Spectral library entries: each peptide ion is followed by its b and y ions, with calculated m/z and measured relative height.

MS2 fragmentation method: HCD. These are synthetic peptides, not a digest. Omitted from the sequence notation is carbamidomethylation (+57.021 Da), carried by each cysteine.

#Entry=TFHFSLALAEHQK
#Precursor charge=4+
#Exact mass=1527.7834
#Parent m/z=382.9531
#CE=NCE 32
|| m/e || Int. || ion ||
|| 147.113 || 5 || y1 ||
|| 206.619 || 4 || y3++ ||
|| 275.171 || 16 || y2 ||
|| 306.659 || 20 || y5++ ||
|| 310.645 || 2 || b5++ ||
|| 363.201 || 22 || y6++ ||
|| 386.182 || 25 || b3 ||
|| 398.719 || 10 || y7++ ||
|| 412.230 || 41 || y3 ||
|| 427.563 || 5 || y11+++ ||
|| 455.261 || 2 || y8++ ||
|| 498.777 || 2 || y9++ ||
|| 533.251 || 5 || b4 ||
|| 541.273 || 29 || y4 ||
|| 612.310 || 100 || y5 ||
|| 620.283 || 11 || b5 ||
|| 725.394 || 27 || y6 ||
|| 733.367 || 2 || b6 ||
|| 796.431 || 16 || y7 ||
|| 804.404 || 3 || b7 ||
|| 909.515 || 3 || y8 ||
|| 996.547 || 3 || y9 ||
//

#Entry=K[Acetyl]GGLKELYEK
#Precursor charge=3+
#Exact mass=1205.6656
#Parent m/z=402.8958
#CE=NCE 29
|| m/e || Int. || ion ||
|| 147.113 || 91 || y1 ||
|| 228.134 || 30 || b2 ||
|| 263.671 || 3 || b5++ ||
|| 276.155 || 57 || y2 ||
|| 285.156 || 100 || b3 ||
|| 328.192 || 19 || b6++ ||
|| 384.734 || 10 || b7++ ||
|| 398.240 || 28 || b4 ||
|| 405.224 || 15 || y6++ ||
|| 439.219 || 67 || y3 ||
|| 490.277 || 22 || y8++ ||
|| 518.787 || 99 || y9++ ||
|| 526.335 || 9 || b5 ||
|| 552.303 || 46 || y4 ||
|| 655.377 || 24 || b6 ||
|| 681.345 || 47 || y5 ||
|| 768.461 || 22 || b7 ||
|| 809.440 || 14 || y6 ||
|| 931.525 || 4 || b8 ||
//

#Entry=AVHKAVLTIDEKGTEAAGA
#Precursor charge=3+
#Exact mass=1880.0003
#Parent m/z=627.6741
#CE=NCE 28
|| m/e || Int. || ion ||
|| 147.076 || 100 || y2 ||
|| 171.113 || 72 || b2 ||
|| 218.114 || 17 || y3 ||
|| 308.172 || 17 || b3 ||
|| 360.232 || 6 || b7++ ||
|| 410.756 || 17 || b8++ ||
|| 436.267 || 11 || b4 ||
|| 467.298 || 6 || b9++ ||
|| 507.304 || 11 || b5 ||
|| 524.811 || 11 || b10++ ||
|| 606.372 || 22 || b6 ||
|| 719.456 || 22 || b7 ||
|| 796.936 || 28 || b15++ ||
|| 832.454 || 61 || b16++ ||
|| 867.973 || 44 || b17++ ||
|| 896.484 || 22 || b18++ ||
|| 933.588 || 6 || b9 ||
|| 948.427 || 22 || y10 ||
|| 1048.615 || 11 || b10 ||
//

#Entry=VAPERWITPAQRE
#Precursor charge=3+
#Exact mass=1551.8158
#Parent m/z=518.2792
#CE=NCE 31
|| m/e || Int. || ion ||
|| 171.113 || 14 || b2 ||
|| 300.659 || 19 || y5++ ||
|| 351.182 || 4 || y6++ ||
|| 432.220 || 3 || y3 ||
|| 503.257 || 5 || y4 ||
|| 578.815 || 4 || y9++ ||
|| 600.310 || 37 || y5 ||
|| 643.336 || 4 || y10++ ||
|| 691.862 || 100 || y11++ ||
|| 701.358 || 6 || y6 ||
|| 727.381 || 14 || y12++ ||
|| 739.389 || 2 || b6 ||
//

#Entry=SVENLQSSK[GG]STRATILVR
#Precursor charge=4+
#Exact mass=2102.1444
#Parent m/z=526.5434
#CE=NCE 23
|| m/e || Int. || ion ||
|| 187.108 || 21 || b2 ||
|| 316.150 || 2 || b3 ||
|| 430.193 || 1 || b4 ||
|| 449.269 || 1 || y11+++ ||
|| 465.298 || 1 || y8++ ||
|| 478.279 || 6 || y12+++ ||
|| 508.814 || 5 || y9++ ||
|| 520.965 || 5 || y13+++ ||
|| 543.277 || 2 || b5 ||
|| 558.660 || 6 || y14+++ ||
|| 596.674 || 12 || y15+++ ||
|| 629.883 || 3 || y10++ ||
|| 639.689 || 100 || y16+++ ||
|| 672.711 || 4 || y17+++ ||
|| 673.399 || 8 || y11++ ||
|| 716.915 || 20 || y12++ ||
|| 780.944 || 11 || y13++ ||
|| 837.487 || 4 || y14++ ||
//

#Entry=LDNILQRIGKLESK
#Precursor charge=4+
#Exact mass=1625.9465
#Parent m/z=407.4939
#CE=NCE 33
|| m/e || Int. || ion ||
|| 147.113 || 14 || y1 ||
|| 202.127 || 1 || y5+++ ||
|| 229.118 || 13 || b2 ||
|| 234.145 || 46 || y2 ||
|| 238.639 || 1 || y4++ ||
|| 331.198 || 1 || y6++ ||
|| 343.161 || 11 || b3 ||
|| 353.549 || 1 || y9+++ ||
|| 363.187 || 9 || y3 ||
|| 391.243 || 5 || y10+++ ||
|| 428.938 || 2 || y11+++ ||
|| 465.790 || 9 || y8++ ||
|| 476.271 || 11 || y4 ||
|| 494.288 || 2 || b13+++ ||
|| 505.295 || 1 || y13+++ ||
|| 512.301 || 4 || b9++ ||
|| 529.819 || 46 || y9++ ||
|| 586.362 || 100 || y10++ ||
|| 604.366 || 2 || y5 ||
|| 642.904 || 27 || y11++ ||
|| 661.388 || 8 || y6 ||
|| 699.925 || 1 || y12++ ||
|| 774.472 || 3 || y7 ||
|| 930.573 || 3 || y8 ||
//

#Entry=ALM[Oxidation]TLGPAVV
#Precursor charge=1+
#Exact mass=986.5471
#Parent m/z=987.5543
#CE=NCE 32
|| m/e || Int. || ion ||
|| 185.128 || 10 || b2 ||
|| 217.155 || 25 || y2 ||
|| 288.192 || 4 || y3 ||
|| 332.164 || 57 || b3 ||
|| 385.245 || 85 || y4 ||
|| 433.212 || 100 || b4 ||
|| 442.266 || 40 || y5 ||
|| 546.296 || 25 || b5 ||
|| 555.350 || 12 || y6 ||
|| 603.317 || 28 || b6 ||
|| 656.398 || 7 || y7 ||
|| 700.370 || 7 || b7 ||
|| 771.407 || 21 || b8 ||
|| 803.433 || 1 || y8 ||
|| 870.475 || 10 || b9 ||
//

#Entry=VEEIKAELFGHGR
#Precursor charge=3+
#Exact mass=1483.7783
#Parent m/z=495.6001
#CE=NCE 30
|| m/e || Int. || ion ||
|| 175.119 || 4 || y1 ||
|| 185.103 || 10 || y3++ ||
|| 213.614 || 11 || y4++ ||
|| 229.118 || 6 || b2 ||
|| 232.140 || 11 || y2 ||
|| 287.148 || 28 || y5++ ||
|| 335.692 || 4 || b6++ ||
|| 343.690 || 14 || y6++ ||
|| 358.161 || 8 || b3 ||
|| 369.199 || 15 || y3 ||
|| 400.213 || 3 || b7++ ||
|| 408.212 || 6 || y7++ ||
|| 426.221 || 92 || y4 ||
|| 443.730 || 8 || y8++ ||
|| 471.245 || 2 || b4 ||
|| 573.289 || 100 || y5 ||
|| 599.340 || 22 || b5 ||
|| 627.330 || 1 || b11++ ||
|| 670.377 || 22 || b6 ||
|| 686.373 || 35 || y6 ||
|| 799.420 || 48 || b7 ||
|| 815.416 || 18 || y7 ||
|| 886.453 || 21 || y8 ||
|| 912.504 || 19 || b8 ||
|| 1116.594 || 1 || b10 ||
//

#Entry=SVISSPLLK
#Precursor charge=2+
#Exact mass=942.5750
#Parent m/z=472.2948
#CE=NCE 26
|| m/e || Int. || ion ||
|| 147.113 || 3 || y1 ||
|| 187.108 || 64 || b2 ||
|| 260.197 || 3 || y2 ||
|| 300.192 || 7 || b3 ||
|| 379.245 || 19 || y7++ ||
|| 387.224 || 1 || b4 ||
|| 470.334 || 11 || y4 ||
|| 557.366 || 15 || y5 ||
|| 644.398 || 63 || y6 ||
|| 757.482 || 100 || y7 ||
//

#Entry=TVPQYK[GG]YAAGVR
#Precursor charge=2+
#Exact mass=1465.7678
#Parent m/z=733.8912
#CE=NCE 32
|| m/e || Int. || ion ||
|| 175.119 || 4 || y1 ||
|| 201.123 || 3 || b2 ||
|| 331.209 || 4 || y3 ||
|| 402.246 || 4 || y4 ||
|| 473.283 || 6 || y5 ||
|| 521.277 || 3 || y8++ ||
|| 585.307 || 2 || y9++ ||
|| 633.833 || 100 || y10++ ||
|| 636.346 || 16 || y6 ||
|| 878.484 || 12 || y7 ||
|| 1041.548 || 31 || y8 ||
|| 1169.606 || 7 || y9 ||
|| 1266.659 || 23 || y10 ||
//

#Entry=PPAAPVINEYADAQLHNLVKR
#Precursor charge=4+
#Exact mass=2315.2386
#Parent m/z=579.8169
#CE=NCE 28
|| m/e || Int. || ion ||
|| 175.119 || 6 || y1 ||
|| 266.150 || 2 || b3 ||
|| 303.214 || 2 || y2 ||
|| 337.187 || 20 || b4 ||
|| 383.738 || 2 || y6++ ||
|| 402.282 || 2 || y3 ||
|| 422.242 || 2 || y11+++ ||
|| 434.240 || 5 || b5 ||
|| 440.280 || 3 || y7++ ||
|| 476.597 || 4 || y12+++ ||
|| 515.366 || 2 || y4 ||
|| 533.308 || 91 || b6 ||
|| 539.828 || 22 || y9++ ||
|| 557.625 || 2 || y14+++ ||
|| 595.320 || 2 || y15+++ ||
|| 597.341 || 44 || y10++ ||
|| 629.409 || 5 || y5 ||
|| 632.860 || 100 || y11++ ||
|| 646.392 || 38 || b7 ||
|| 714.391 || 67 || y12++ ||
|| 760.435 || 14 || b8 ||
|| 766.468 || 9 || y6 ||
|| 778.913 || 29 || y13++ ||
|| 835.934 || 36 || y14++ ||
|| 879.552 || 5 || y7 ||
|| 889.478 || 16 || b9 ||
|| 892.476 || 4 || y15++ ||
|| 1007.611 || 1 || y8 ||
|| 1078.648 || 1 || y9 ||
//

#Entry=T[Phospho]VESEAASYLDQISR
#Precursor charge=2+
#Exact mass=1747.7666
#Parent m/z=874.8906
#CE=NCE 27
|| m/e || Int. || ion ||
|| 175.119 || 13 || y1 ||
|| 262.151 || 20 || y2 ||
|| 375.235 || 13 || y3 ||
|| 410.132 || 9 || b3 ||
|| 503.294 || 10 || y4 ||
|| 618.321 || 34 || y5 ||
|| 731.405 || 33 || y6 ||
|| 894.468 || 50 || y7 ||
|| 981.500 || 100 || y8 ||
|| 1052.537 || 82 || y9 ||
|| 1123.574 || 73 || y10 ||
|| 1252.617 || 19 || y11 ||
|| 1339.649 || 44 || y12 ||
|| 1468.691 || 13 || y13 ||
//

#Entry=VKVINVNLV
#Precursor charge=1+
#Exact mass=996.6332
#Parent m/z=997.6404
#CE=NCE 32
|| m/e || Int. || ion ||
|| 228.171 || 54 || b2 ||
|| 327.239 || 47 || b3 ||
|| 345.213 || 7 || y3 ||
|| 440.323 || 31 || b4 ||
|| 554.366 || 49 || b5 ||
|| 653.434 || 100 || b6 ||
|| 767.477 || 46 || b7 ||
|| 880.561 || 52 || b8 ||
|| 898.572 || 12 || y8 ||
//

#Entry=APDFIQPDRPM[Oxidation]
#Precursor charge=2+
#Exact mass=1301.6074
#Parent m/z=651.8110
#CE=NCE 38
|| m/e || Int. || ion ||
|| 166.053 || 2 || y1 ||
|| 169.097 || 20 || b2 ||
|| 263.106 || 29 || y2 ||
|| 284.124 || 78 || b3 ||
|| 419.207 || 17 || y3 ||
|| 431.193 || 35 || b4 ||
|| 534.234 || 5 || y4 ||
|| 544.277 || 7 || b5 ||
|| 631.287 || 100 || y5 ||
|| 672.335 || 3 || b6 ||
|| 759.345 || 38 || y6 ||
|| 872.429 || 25 || y7 ||
|| 1019.498 || 9 || y8 ||
|| 1134.525 || 9 || y9 ||
//